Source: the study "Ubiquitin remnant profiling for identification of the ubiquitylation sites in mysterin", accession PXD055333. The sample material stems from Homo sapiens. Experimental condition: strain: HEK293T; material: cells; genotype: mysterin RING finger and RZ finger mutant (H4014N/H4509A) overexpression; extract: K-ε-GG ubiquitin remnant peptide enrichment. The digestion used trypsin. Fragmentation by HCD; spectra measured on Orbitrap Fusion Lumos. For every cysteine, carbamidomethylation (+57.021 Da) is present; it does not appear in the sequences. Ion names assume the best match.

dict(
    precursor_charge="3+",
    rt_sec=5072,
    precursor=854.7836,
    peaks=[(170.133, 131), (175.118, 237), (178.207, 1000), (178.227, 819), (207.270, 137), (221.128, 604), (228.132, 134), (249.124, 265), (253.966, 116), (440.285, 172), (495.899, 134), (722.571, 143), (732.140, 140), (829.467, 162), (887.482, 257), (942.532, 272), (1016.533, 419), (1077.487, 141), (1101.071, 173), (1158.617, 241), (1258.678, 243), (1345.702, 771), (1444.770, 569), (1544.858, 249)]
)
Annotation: 175.118: y1, 887.482: y7, 1016.533: y8, 1258.678: y9, 1345.702: y10, 1444.770: y11, 942.532: y16²⁺, 249.124: b2, 221.128: a2, 228.132: VGA internal
Proposed peptide: TFNCGVGAVLVVSK[GG]EQTEQILR
Estimated confidence: highly likely
Close rivals: none
PTMs: a diglycine remnant of ubiquitin on K14
Formula: C110H184N32O36S
Calculated monoisotopic mass: 2561.3272 Da
Explained intensity: 50%
Protein match: Trifunctional purine biosynthetic protein adenosine-3 (GART, P22102)
Residues: 730-751
Precursor neutral mass: 2561.329 Da